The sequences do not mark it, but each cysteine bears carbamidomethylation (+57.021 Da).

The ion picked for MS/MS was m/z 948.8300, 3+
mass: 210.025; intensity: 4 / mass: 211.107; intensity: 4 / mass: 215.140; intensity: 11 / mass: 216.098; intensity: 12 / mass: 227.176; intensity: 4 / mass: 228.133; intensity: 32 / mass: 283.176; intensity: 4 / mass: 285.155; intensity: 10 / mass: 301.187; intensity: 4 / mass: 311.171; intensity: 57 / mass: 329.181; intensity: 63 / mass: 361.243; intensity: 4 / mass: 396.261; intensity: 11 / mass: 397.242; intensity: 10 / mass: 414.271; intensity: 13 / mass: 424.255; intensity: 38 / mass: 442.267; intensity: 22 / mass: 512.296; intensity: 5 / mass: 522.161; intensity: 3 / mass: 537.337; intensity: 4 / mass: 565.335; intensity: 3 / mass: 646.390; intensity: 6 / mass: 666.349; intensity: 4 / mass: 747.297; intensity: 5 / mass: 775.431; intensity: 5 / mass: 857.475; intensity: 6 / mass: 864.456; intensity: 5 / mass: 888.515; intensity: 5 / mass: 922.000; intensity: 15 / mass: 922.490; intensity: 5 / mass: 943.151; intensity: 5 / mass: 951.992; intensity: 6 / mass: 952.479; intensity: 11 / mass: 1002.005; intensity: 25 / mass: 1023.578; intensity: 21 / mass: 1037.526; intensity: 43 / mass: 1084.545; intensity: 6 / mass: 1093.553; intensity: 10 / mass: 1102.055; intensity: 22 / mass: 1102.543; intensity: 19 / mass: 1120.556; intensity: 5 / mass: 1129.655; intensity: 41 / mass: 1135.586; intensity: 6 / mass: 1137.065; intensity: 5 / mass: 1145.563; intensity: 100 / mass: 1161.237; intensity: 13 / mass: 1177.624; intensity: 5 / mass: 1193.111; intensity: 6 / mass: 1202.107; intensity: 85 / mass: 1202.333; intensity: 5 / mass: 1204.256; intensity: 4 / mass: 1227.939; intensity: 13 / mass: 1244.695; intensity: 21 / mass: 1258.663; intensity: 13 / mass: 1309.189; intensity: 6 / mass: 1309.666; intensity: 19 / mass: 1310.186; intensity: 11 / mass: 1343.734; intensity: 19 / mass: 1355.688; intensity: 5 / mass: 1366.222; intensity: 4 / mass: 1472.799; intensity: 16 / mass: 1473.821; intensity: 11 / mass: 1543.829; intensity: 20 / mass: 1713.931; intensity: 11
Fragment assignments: b2-NH3 (211.11); internal TI (215.14); internal NT (216.10); internal II (227.18); b2 (228.13); a3 (301.19); b3-H2O (311.17); b3 (329.18); y3 (361.24); a4 (414.27); b4-H2O (424.26); b4 (442.27); b5-H2O (537.34); y10++ (565.34); y5 (646.39); y6 (775.43); y16++ (857.48); y7 (888.52); y17++ (922.00); parent-NH3+++ (943.15); y18++ (1002.01); y19++ (1037.53); y20-NH3++ (1093.55); y20++ (1102.06); y10 (1129.66); y21-NH3++ (1137.07); y21++ (1145.56); y22-H2O++ (1193.11); y22++ (1202.11); y11 (1244.70); y23++ (1258.66); y24++ (1309.19); y12 (1343.73); y13 (1472.80); y14 (1543.83); y16 (1713.93)
Best hit: LNTIISEACEGLAEVDGALIERETLK
Match confidence: 99%
Formula: C121H206N32O44S | Precursor error: +3.3 ppm | Share of listed intensity explained: 76% | Protein: Ribonucleoside-diphosphate reductase (nrdA, Q9I4I1) | Protein positions: 165-190 | Taxon: Pseudomonas aeruginosa | Precursor neutral mass: 2843.468 Da

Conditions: Sampled organism(s): Pseudomonas aeruginosa PAO1. Recorded for this sample: strain: PAO1; material: cell lysate; medium: iron-starvation medium. Enzyme used for proteolysis: trypsin. Source instrument: Q Exactive.